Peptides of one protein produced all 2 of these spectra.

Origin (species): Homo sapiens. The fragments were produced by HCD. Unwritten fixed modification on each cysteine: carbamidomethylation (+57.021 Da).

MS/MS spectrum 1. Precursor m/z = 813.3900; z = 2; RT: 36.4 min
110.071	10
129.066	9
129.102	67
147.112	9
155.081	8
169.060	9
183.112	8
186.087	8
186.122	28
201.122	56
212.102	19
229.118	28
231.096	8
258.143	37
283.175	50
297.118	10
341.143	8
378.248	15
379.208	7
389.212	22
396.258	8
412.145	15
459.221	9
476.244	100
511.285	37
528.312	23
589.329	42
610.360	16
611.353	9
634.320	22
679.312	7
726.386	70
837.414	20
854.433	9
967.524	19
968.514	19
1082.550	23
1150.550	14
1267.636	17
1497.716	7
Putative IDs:
  GATEGQDLQHISNQK (confidence 0.99)
Interpreted peaks: 110.071 = H immonium; 129.066 = b2; 129.102 = y1-18; 147.112 = y1; 183.112 = internal IS-18; 186.087 = internal GQ; 201.122 = internal IS; 212.102 = b3-18; 229.118 = internal DL; 231.096 = internal TE; 258.143 = y2-17; 341.143 = b4-18; 379.208 = internal LQH; 389.212 = y3; 459.221 = y4-17; 476.244 = y4; 589.329 = y5; 634.320 = y11^2+; 726.386 = y6; 837.414 = y7-17; 854.433 = y7; 967.524 = y8; 1082.550 = y9; 1150.550 = b11; 1267.636 = y11; 1497.716 = y13

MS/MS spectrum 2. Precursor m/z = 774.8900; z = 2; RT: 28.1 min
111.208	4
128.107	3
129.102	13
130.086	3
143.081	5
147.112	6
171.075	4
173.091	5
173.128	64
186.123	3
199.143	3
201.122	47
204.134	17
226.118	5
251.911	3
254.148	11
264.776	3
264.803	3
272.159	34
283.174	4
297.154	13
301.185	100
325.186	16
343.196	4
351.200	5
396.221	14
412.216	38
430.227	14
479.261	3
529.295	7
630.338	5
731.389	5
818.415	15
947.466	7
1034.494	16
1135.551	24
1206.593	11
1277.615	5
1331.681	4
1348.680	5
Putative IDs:
  TVAAATSESTTVEPGK (confidence 0.99)
Interpreted peaks: 129.102 = y1-18; 130.086 = y1-17; 143.081 = internal AA; 147.112 = y1; 173.091 = internal AT; 173.128 = a2; 186.123 = y2-18; 201.122 = b2; 204.134 = y2; 254.148 = b3-18; 272.159 = b3; 283.174 = y3-18; 301.185 = y3; 325.186 = b4-18; 343.196 = b4; 396.221 = b5-18; 412.216 = y4-18; 430.227 = y4; 529.295 = y5; 630.338 = y6; 731.389 = y7; 818.415 = y8; 947.466 = y9; 1034.494 = y10; 1135.551 = y11; 1277.615 = y13

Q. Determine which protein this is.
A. Aspartate-rich protein 1 (DRICH1, Q6PGQ1).

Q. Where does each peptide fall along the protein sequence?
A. TVAAATSESTTVEPGK (33-48), GATEGQDLQHISNQK (52-66).

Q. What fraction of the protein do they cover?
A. A total of 31 of 229 residues (14%).